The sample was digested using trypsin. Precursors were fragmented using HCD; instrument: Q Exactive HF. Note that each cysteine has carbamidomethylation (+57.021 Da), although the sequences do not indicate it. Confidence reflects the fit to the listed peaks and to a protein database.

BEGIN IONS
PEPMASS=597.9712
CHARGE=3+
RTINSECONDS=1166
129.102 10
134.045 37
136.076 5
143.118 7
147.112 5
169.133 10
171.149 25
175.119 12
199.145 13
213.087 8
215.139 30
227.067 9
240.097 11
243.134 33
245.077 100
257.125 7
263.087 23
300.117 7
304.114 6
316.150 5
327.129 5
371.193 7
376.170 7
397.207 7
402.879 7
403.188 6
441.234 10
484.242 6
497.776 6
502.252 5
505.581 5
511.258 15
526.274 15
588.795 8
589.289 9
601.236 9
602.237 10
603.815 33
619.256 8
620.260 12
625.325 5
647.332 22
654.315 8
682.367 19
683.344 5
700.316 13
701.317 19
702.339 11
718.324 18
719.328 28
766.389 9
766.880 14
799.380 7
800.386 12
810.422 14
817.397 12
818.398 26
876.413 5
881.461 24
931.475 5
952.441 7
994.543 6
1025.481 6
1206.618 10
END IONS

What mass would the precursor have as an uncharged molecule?
The value is 1790.892 Da, the product of (m/z − 1.00728) and 3.

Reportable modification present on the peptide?
No modification to report.

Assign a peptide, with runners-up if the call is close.
LEQQSPDIAQGVHVDR (prob. 0.99)

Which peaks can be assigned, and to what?
y1 175.119
a2 215.139
b2 243.134
internal-AQG 257.125
internal-SPD 300.117
b3 371.193
internal-PDIA 397.207
y8++ 441.234
y9++ 497.776
y4 526.274
y11++ 603.815
y12++ 647.332
y6 682.367
y14-H2O++ 766.389
y14-NH3++ 766.880
b15-H2O++ 800.386
y7 810.422
y8 881.461
y9 994.543
y11 1206.618

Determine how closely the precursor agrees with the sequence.
+0.4 ppm, based on a calculated m/z of 597.9710.

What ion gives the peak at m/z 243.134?
That's b2 at m/z 243.134, in other words the first 2 residues (LE), charge 1+.